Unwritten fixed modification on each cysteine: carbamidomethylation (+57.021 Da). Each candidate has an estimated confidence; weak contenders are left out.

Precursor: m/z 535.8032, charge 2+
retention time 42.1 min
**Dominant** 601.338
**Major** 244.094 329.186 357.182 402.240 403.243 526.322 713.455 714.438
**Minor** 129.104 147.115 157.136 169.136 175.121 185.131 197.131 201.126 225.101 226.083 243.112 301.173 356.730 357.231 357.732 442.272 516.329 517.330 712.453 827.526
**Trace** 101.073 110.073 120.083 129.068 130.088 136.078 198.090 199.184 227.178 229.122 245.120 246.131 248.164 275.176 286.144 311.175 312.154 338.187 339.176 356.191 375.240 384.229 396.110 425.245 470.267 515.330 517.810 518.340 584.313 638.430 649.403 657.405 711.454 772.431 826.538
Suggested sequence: AGDIIPEVTR
Probability: 99%
Other possibilities: none close
PTMs: none
Precursor error: +14.1 ppm
Share of listed intensity explained: 40%
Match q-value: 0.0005
Precursor neutral mass: 1069.592 Da
Peak identities:
a_2	101.073
b_2	129.068
y_1	175.121
b_3-H2O	226.083
b_3	244.094
internal GDI	286.144
y_5^2	301.173
a_4	329.186
b_4	357.182
y_3-H2O	357.231
y_3	375.240
a_5	442.272
b_5	470.267
y_5-NH3	584.313
y_5	601.338

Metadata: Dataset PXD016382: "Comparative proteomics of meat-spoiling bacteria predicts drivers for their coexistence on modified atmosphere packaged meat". Conditions of this sample: material: bacterial cells; medium: meat simulation medium; time: exponential growth phase. Protein digestion was performed with trypsin. Instrument: Q Exactive HF-X (fragmentation by HCD).